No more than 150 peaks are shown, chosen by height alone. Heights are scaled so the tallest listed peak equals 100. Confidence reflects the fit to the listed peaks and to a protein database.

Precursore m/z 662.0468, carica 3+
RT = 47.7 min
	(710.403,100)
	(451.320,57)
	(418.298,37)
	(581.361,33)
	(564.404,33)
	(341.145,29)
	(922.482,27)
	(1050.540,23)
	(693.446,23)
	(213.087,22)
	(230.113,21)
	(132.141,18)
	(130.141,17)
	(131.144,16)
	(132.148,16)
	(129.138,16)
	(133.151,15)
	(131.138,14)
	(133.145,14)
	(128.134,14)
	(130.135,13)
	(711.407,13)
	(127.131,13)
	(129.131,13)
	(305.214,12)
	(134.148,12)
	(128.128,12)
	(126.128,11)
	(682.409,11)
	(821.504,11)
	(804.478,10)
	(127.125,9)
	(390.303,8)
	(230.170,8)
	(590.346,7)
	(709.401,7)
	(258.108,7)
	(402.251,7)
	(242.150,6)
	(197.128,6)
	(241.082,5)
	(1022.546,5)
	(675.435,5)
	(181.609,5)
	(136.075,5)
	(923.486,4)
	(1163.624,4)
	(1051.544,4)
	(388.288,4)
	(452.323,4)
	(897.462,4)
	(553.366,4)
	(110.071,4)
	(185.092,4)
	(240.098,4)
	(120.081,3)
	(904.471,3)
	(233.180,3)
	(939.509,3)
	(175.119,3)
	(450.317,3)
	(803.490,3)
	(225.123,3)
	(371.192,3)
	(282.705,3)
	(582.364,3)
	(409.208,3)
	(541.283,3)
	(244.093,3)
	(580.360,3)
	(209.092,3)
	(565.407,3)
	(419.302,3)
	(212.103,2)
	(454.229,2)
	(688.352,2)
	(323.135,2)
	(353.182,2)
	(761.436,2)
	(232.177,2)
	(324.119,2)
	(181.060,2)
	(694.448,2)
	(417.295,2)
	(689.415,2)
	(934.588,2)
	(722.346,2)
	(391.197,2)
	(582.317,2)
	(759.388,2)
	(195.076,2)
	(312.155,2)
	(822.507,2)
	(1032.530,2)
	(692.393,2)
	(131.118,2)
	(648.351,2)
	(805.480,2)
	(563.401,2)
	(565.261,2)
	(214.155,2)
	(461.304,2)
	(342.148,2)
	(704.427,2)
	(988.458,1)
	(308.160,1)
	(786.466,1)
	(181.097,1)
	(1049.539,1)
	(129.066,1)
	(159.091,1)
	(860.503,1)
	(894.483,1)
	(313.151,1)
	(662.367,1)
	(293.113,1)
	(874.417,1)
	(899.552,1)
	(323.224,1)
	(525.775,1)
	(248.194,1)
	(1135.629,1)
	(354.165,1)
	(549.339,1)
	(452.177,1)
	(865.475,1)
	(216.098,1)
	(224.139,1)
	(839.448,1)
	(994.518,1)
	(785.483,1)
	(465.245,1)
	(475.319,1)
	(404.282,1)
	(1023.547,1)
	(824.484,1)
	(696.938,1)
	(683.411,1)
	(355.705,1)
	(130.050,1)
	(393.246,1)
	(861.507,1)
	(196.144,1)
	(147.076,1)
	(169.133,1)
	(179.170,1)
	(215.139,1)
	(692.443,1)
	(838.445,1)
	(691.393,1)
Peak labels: 451.320 y1; 564.404 y2; 282.705 y2^2+; 693.446 y3; 821.504 y4; 934.588 y5; 418.298 b1; 581.361 b2; 710.403 b3; 922.482 b5; 1050.540 b6; 1163.624 b7; 675.435 y3-H2O; 803.490 y4-H2O; 804.478 y4-NH3; 402.251 y4-H2O^2+; 692.393 b3-H2O; 904.471 b5-H2O; 1032.530 b6-H2O; 390.303 a1; 553.366 a2; 682.409 a3; 894.483 a5; 1022.546 a6; 1135.629 a7; 185.092 int PD-CO; 213.087 int PD; 214.155 int QL-CO; 216.098 int DQ-CO; 230.113 int QE-CO; 240.098 int QE-H2O; 242.150 int QL; 244.093 int DQ; 258.108 int QE; 293.113 int YE; 341.145 int PDQ; 353.182 int LQE-H2O; 371.192 int LQE; 454.229 int PDQL; 136.075 immonium Y; 305.214 tag ion; 126.128 tag reporter; 127.125 tag reporter; 127.131 tag reporter; 128.128 tag reporter; 128.134 tag reporter; 129.131 tag reporter; 129.138 tag reporter; 130.135 tag reporter; 130.141 tag reporter; 131.138 tag reporter; 131.144 tag reporter; 132.141 tag reporter; 132.148 tag reporter; 133.145 tag reporter; 133.151 tag reporter; 134.148 tag reporter; 342.148 int PDQ isotope; 419.302 b1 isotope; 452.323 y1 isotope; 565.407 y2 isotope; 582.364 b2 isotope; 683.411 a3 isotope; 694.448 y3 isotope; 711.407 b3 isotope; 805.480 y4-NH3 isotope; 822.507 y4 isotope; 923.486 b5 isotope; 1023.547 a6 isotope; 1051.544 b6 isotope
Proposed peptide: (tmtpro)-LYEPDQLQELK(tmtpro)
Estimated confidence: secure
Formula: C78[13C]14H148N16[15N]4O27
Precursor error: +0.6 ppm
Neutral mass: 1983.119 Da

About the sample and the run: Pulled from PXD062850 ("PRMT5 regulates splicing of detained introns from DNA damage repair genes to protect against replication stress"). The material is from Homo sapiens. Sample details: material: Merkel cell carcinoma cells. Proteins were proteolysed with trypsin. For these measurements the instrument was Orbitrap Eclipse and fragmentation was done by HCD.